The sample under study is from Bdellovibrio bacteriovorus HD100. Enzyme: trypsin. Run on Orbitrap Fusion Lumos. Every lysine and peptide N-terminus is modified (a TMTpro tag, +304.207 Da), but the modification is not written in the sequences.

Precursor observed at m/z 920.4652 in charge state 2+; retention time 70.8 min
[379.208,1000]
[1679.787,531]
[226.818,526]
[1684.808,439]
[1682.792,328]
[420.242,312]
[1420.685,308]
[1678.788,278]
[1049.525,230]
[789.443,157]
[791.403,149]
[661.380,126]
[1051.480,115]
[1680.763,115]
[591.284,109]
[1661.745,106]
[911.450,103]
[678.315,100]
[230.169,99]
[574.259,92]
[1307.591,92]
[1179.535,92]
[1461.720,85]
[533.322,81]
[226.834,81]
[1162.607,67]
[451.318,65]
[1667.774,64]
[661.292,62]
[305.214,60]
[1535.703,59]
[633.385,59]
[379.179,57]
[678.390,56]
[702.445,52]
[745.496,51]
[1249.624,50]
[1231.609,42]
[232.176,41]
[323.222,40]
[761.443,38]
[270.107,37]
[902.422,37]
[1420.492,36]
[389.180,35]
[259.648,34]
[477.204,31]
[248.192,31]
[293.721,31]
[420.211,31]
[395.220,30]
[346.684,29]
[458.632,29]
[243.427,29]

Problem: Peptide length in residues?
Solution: Residue count: 13.

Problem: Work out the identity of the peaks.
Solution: 270.107: int. PDG, 305.214: tag ion, 379.208: y3, 420.242: b1, 477.204: y4-NH3, 533.322: b2, 574.259: y5-NH3, 591.284: y5, 633.385: a3, 661.292: y6-NH3, 661.380: b3, 678.315: y6, 761.443: a4, 789.443: b4, 791.403: y7, 902.422: y8-H2O, 911.450: precursor-H2O++, 1049.525: b6, 1051.480: y9, 1162.607: b7, 1179.535: y10, 1231.609: b8-H2O, 1249.624: b8, 1307.591: y11, 1420.685: y12, 1461.720: b10

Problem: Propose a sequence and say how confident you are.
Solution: DLQQMEISPDGFR
Est. probability: 99%

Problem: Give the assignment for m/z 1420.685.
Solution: m/z 1420.685: y12, the last 12 residues (LQQMEISPDGFR), charge 1+.

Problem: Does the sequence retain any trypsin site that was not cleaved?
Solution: Zero.

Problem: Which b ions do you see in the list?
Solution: b1, b2, b3, b4, b6, b7, b8 and b10.